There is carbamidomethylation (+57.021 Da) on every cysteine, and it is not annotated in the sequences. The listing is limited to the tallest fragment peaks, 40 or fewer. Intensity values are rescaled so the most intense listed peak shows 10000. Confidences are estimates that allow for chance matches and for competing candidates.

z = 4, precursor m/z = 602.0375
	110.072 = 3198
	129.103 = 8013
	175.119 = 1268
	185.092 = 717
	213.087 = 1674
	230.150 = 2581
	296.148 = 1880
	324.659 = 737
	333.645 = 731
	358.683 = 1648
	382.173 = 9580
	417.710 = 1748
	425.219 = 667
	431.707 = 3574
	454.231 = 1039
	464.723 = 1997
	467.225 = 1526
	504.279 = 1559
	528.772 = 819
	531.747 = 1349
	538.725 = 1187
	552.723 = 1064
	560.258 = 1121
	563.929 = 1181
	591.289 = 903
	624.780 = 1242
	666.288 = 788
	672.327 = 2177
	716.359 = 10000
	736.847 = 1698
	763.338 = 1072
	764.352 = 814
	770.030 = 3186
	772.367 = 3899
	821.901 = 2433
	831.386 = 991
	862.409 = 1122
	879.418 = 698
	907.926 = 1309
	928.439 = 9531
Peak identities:
- 175.119: y1 +R
- 504.279: y4 +VTE
- 716.359: y6 +PD
- 358.683: y6(2+)
- 831.386: y7 +D
- 928.439: y8 +P
- 464.723: y8(2+)
- 528.772: y9(2+) +K
- 672.327: y12(2+) +GET
- 736.847: y13(2+) +E
- 772.367: y14(2+) +A
- 821.901: y15(2+) +V
- 879.418: y16(2+) +N[+0.9840]
- 907.926: y17(2+) +G
- 770.030: y22(3+)
- 454.231: b5
- 591.289: b6 +H
- 296.148: b6(2+)
- 324.659: b7(2+) +G
- 763.338: b8 +N[+0.9840]
- 382.173: b8(2+)
- 862.409: b9 +V
- 431.707: b9(2+)
- 467.225: b10(2+) +A
- 531.747: b11(2+) +E
- 560.258: b12(2+) +G
- 624.780: b13(2+) +E
- 563.929: b17(3+)
- 185.092: PD-CO internal
- 213.087: PD internal
- 230.150: TK internal
- 110.072: imm(H)
Proposed peptide: PPTSAHGN[+0.9840]VAEGETKPDPDVTER
Confidence: 99%
Mods: deamidation on N8 | Molecular formula: C100H157N29O40 | Precursor error: +2.8 ppm | Protein: Hemopexin (HPX, P02790)

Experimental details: Organism of origin: Homo sapiens. Acquired with HCD fragmentation.